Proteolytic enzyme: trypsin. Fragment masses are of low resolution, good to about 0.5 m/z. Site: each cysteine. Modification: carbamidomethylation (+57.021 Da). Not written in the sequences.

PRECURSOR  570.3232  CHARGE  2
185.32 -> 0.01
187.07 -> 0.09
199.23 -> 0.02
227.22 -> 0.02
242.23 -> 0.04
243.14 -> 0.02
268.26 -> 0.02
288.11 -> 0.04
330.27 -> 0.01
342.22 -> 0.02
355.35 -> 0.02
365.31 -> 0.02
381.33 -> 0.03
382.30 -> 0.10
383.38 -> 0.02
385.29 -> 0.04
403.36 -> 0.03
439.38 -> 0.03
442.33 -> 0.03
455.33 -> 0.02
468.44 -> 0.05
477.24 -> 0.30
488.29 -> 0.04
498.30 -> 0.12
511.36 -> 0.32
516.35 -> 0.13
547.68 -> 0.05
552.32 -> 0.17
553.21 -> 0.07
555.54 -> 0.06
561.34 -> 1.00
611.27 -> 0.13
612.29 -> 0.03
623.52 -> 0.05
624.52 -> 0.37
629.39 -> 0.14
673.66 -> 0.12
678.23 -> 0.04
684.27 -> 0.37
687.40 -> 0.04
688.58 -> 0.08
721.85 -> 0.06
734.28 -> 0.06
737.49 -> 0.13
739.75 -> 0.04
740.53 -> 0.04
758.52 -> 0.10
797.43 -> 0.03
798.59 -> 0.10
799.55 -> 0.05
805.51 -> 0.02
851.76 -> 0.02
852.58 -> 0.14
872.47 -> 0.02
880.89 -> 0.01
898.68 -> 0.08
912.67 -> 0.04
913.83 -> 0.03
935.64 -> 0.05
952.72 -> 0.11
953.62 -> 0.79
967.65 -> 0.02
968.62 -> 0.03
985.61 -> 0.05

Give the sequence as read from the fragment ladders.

From precursor m/z 570.3232 and charge 2+, the neutral mass comes to 1138.632 Da.

y ladder, read from the C-terminal end, beginning with water plus a proton (19.018):
y ion 268.26: +249.24 = an unread stretch
y ion 382.30: +114.04 = N
y ion 511.36: +129.06 = E
y ion 624.52: +113.16 = L/I
y ion 737.49: +112.97 = L/I
y ion 852.58: +115.09 = D
y ion 953.62: +101.04 = T
From the last y ion to the whole peptide (MH+): 186.02 = tentatively W, or A + D, or E + G, or S + V, order unknown

Series: b; read from: N-terminus; start: a proton (1.007):
b ion 187.07: +186.06 = tentatively W, or A + D, or E + G, or S + V, order unknown
b ion 288.11: +101.04 = T
b ion 403.36: +115.25 = D
b ion 516.35: +112.99 = L/I
b ion 629.39: +113.04 = L/I
b ion 758.52: +129.13 = E
b ion 872.47: +113.95 = N
b ion 985.61: +113.14 = L/I
Final b -> MH+ less water: 136.02 = an unread stretch

These singly charged ions give only part of the sequence: <gap 186.06>TDLLENL<gap 136.02>. Mass does not tell L from I, so L stands for either.

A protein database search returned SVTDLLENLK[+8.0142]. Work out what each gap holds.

The gap of 186.06 is SV, calculated 186.100.
The gap of 136.02 is K[+8.0142], calculated 136.109.
Whole peptide: calculated 1138.633 Da, measured 1138.632.

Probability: 0.99
Ions assigned:
187.07 → b(2)
268.26 → y(2)
288.11 → b(3)
382.30 → y(3)
383.38 → y(3) 13C
385.29 → b(4)-H2O
403.36 → b(4)
477.24 → y(8)^2+
488.29 → a(5)
498.30 → b(5)-H2O
511.36 → y(4)
516.35 → b(5)
561.34 → precursor-H2O^2+
611.27 → b(6)-H2O
612.29 → b(6)-H2O 13C
624.52 → y(5)
629.39 → b(6)
737.49 → y(6)
758.52 → b(7)
852.58 → y(7)
872.47 → b(8)
935.64 → y(8)-H2O
953.62 → y(8)
968.62 → b(9)-NH3
985.61 → b(9)